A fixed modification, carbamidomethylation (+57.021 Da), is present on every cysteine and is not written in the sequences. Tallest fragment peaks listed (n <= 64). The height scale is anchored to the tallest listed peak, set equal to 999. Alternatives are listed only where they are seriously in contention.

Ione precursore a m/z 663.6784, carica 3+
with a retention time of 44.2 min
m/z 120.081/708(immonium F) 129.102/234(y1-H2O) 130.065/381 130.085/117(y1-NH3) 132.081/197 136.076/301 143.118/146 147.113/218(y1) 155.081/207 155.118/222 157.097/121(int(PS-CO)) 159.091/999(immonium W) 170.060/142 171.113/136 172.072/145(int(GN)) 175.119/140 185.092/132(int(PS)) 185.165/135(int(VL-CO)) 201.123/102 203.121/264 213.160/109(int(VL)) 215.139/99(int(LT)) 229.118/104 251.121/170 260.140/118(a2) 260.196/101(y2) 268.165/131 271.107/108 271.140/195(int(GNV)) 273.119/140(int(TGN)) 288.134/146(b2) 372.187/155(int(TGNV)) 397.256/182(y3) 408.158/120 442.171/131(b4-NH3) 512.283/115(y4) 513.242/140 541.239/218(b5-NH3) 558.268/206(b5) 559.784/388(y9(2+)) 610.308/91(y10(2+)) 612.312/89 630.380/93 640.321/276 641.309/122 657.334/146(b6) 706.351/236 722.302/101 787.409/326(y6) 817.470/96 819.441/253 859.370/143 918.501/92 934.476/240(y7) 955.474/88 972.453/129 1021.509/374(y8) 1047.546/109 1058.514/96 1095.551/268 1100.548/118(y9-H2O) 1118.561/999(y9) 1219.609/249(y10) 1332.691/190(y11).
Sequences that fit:
1. WTGNVVLTPSFFQDHLK (high)
Elemental formula: C94H137N23O25
Calculated monoisotopic mass: 1988.0156 Da
Error: -1.1 ppm
Share of listed intensity explained: 60%
Backbone bonds with an ion: 12 of 16
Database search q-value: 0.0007
Order taken from the database: W1-T2, G3-V5, F12-Q13

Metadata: Enzyme used for proteolysis: trypsin. Spectra were recorded on Q Exactive HF using HCD fragmentation.